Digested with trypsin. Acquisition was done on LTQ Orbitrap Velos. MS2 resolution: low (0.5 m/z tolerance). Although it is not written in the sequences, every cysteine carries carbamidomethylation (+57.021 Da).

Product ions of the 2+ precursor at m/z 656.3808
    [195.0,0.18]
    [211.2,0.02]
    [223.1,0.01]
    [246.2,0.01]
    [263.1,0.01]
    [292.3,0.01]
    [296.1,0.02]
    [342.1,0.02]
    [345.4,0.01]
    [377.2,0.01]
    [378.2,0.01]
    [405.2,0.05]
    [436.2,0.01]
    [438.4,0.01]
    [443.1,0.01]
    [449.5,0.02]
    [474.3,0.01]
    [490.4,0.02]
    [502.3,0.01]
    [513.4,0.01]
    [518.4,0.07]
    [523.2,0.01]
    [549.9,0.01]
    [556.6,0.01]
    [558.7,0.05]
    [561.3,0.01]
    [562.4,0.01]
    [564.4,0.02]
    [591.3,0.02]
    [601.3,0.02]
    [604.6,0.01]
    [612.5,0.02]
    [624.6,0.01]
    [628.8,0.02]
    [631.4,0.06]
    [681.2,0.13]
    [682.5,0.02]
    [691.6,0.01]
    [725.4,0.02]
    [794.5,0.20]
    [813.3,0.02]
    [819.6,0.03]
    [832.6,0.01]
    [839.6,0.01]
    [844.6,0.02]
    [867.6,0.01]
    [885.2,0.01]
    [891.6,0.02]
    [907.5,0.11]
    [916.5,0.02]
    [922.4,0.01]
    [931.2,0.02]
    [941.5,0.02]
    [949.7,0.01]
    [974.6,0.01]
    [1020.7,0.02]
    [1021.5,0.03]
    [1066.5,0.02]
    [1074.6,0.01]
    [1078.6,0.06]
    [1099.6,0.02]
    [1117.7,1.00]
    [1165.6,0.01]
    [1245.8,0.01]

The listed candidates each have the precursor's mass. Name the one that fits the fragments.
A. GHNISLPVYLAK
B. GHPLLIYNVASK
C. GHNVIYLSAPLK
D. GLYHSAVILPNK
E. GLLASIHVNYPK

Candidate B.

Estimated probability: 0.99
Ions assigned: b2 195.0; b4 405.2; a5 490.4; b6 631.4; y6 681.2; y7 or b7 794.5; b8-NH3 891.6; y8 907.5; y9 1020.7; b10 1078.6; y10-H2O 1099.6; y10 1117.7